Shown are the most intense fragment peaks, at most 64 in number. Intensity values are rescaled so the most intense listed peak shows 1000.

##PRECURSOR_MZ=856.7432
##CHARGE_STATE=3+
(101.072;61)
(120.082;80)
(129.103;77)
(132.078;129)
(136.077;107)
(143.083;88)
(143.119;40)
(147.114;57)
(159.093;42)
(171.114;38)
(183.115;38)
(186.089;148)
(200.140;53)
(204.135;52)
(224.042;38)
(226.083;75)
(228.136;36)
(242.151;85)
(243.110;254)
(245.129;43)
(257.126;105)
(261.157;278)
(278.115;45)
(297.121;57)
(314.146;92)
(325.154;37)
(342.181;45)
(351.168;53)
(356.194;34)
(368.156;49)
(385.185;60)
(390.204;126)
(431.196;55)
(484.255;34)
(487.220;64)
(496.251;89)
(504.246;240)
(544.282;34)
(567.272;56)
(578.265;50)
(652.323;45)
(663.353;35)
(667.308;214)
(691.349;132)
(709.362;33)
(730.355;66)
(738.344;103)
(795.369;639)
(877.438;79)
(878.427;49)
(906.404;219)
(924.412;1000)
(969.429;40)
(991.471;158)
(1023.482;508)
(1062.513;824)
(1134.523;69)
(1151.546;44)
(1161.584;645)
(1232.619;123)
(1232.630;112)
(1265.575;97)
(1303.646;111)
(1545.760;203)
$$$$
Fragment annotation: y1 147.114; y2 204.135; y3 261.157; y4 390.204; y5 504.246; y6 667.308; y7 738.344; y8 795.369; y9 924.412; y10 1023.482; y11 1151.546; y12 1265.575; b2 245.129; b4 431.196; b5 578.265; b6 691.349; b7 877.438; b9 991.471; b10 1062.513; b11 1161.584; b12 1232.619; b13 1303.646; b15 1545.760; y1-18 129.103; y5-17 487.220; y6-18^2 325.154; y9-18 906.404; y11-17 1134.523; y11-18^2 567.272; a6 663.353; internal AA 143.083; internal AV-28 143.119; internal AV 171.114; internal AN 186.089; internal QV-28 200.140; internal QV 228.136; internal AVA 242.151; internal NQ 243.110; internal AAN 257.126; internal YN 278.115; internal ANQ 314.146; internal NQV 342.181; internal VAAN 356.194; internal AANQ 385.185; internal PEGFL 544.282; immonium Q 101.072; immonium F 120.082; immonium Y 136.077; immonium W 159.093
Putative IDs:
1) FPEGFLWGGAVAANQVEGAYNEGGK, 99%
Formula: C117H166N30O36
Calculated mass: 2567.2081 Da
Explained intensity: 90%
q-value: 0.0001
Protein: Aryl-phospho-beta-D-glucosidase BglH (bglH, P40740)
Precursor neutral mass: 2567.208 Da

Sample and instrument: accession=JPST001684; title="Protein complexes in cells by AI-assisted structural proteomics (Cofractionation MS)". organism=Bacillus subtilis subsp. subtilis str. 168. Sample details: strain: 168. The digestion used trypsin. Source instrument: Q Exactive.